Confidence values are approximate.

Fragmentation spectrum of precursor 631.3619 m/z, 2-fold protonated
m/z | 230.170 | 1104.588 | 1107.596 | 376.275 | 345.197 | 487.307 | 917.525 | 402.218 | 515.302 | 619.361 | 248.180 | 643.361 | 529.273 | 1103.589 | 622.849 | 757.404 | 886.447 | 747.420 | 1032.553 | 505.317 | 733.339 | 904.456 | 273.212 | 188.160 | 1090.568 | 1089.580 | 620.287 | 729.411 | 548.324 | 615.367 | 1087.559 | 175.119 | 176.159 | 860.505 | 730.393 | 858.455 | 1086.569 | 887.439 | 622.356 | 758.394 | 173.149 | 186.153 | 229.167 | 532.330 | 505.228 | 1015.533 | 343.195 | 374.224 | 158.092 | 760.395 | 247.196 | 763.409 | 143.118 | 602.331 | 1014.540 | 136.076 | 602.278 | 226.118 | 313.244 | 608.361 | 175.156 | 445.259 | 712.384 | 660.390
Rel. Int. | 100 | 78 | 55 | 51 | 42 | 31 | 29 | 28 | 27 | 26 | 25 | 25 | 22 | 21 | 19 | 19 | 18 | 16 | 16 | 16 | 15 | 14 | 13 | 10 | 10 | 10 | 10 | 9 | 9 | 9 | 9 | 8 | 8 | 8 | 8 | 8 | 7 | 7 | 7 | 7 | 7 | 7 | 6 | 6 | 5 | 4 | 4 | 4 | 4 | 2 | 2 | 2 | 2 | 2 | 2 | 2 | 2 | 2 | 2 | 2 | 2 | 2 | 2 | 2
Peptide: (+229.16)-DGLQNEK(+229.16)
Reliability: confident, 99%
Runners-up: -
PTMs: a TMT 6/10/11-plex tag on the N-terminus and a TMT 6/10/11-plex tag on K7
Formula: C48[13C]8H94N12[15N]2O18
Theoretical neutral mass: 1260.7080 Da
Mass error: +1.0 ppm
Matched intensity: 54%
Order taken from the database: none
Marked peaks: [(376.275, "y1"), (505.317, "y2"), (619.361, "y3"), (747.420, "y4"), (860.505, "y5"), (917.525, "y6"), (345.197, "b1"), (402.218, "b2"), (515.302, "b3"), (643.361, "b4"), (757.404, "b5"), (886.447, "b6"), (602.331, "y3-NH3"), (729.411, "y4-H2O"), (730.393, "y4-NH3"), (374.224, "a2"), (487.307, "a3"), (615.367, "a4"), (858.455, "a6"), (622.356, "parent-H2O^2"), (622.849, "parent-NH3^2"), (230.170, "tag ion")]

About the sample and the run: The analysed material came from Homo sapiens. Recorded for this sample: material: lung tissue; clinical group: never-smoker lung adenocarcinoma without EGFR or ALK alteration; extract: tryptic peptides, high-pH reversed-phase fraction, global proteome; fraction: 1. The peptides result from digestion with trypsin. Mass spectrometer: Q Exactive. Fragmentation method: HCD.